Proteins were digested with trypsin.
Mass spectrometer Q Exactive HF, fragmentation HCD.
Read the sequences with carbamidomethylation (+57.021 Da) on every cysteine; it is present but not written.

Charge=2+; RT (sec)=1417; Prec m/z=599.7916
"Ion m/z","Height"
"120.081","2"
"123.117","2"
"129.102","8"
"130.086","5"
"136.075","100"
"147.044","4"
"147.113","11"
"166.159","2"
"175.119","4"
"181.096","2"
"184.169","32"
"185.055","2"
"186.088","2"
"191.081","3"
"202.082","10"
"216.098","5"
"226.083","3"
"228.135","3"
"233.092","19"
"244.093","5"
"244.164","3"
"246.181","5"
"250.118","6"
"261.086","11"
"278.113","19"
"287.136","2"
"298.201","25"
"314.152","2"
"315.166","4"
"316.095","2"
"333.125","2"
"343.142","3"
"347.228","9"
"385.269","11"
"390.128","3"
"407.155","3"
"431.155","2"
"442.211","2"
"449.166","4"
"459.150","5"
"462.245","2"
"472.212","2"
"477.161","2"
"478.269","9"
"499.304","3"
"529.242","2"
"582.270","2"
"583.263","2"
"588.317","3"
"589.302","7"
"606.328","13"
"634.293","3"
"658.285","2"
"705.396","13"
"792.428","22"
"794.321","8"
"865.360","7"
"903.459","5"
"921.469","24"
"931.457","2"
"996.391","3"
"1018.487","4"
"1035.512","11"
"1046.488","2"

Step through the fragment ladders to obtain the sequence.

The precursor ion (m/z 599.7916, charge 2+) has a neutral mass of 1197.569 Da.

y ladder as read from the C-terminus, with water plus a proton (19.018) as the base:
y1 147.113: +128.095 = K
y2 246.181: +99.068 = V
y3 347.228: +101.047 = T
y4 478.269: +131.041 = M
y5 606.328: +128.059 = Q
y6 705.396: +99.068 = V
y7 792.428: +87.032 = S
y8 921.469: +129.041 = E
y9 1035.512: +114.043 = N
Subtracting the last y ion from MH+: 163.06 = Y

The b series goes from the N-terminus, and its starting value is a proton (1.007):
b2 278.113: +277.106 = a gap (could be N + Y, in either order)
b3 407.155: +129.042 = E

The peptide comes out as YNESVQMTVK, calculated mass 1197.570 Da.

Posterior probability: 99%
Ion assignments:
129.102 y(1)-H2O
130.086 y(1)-NH3
136.075 immonium Y
147.113 y(1)
216.098 internal NE-CO
226.083 internal NE-H2O
228.135 internal VQ
244.093 internal NE
246.181 y(2)
250.118 a(2)
261.086 b(2)-NH3
278.113 b(2)
315.166 internal SVQ
347.228 y(3)
390.128 b(3)-NH3
407.155 b(3)
477.161 b(4)-NH3
478.269 y(4)
588.317 y(5)-H2O
589.302 y(5)-NH3
606.328 y(5)
705.396 y(6)
792.428 y(7)
903.459 y(8)-H2O
921.469 y(8)
1018.487 y(9)-NH3
1035.512 y(9)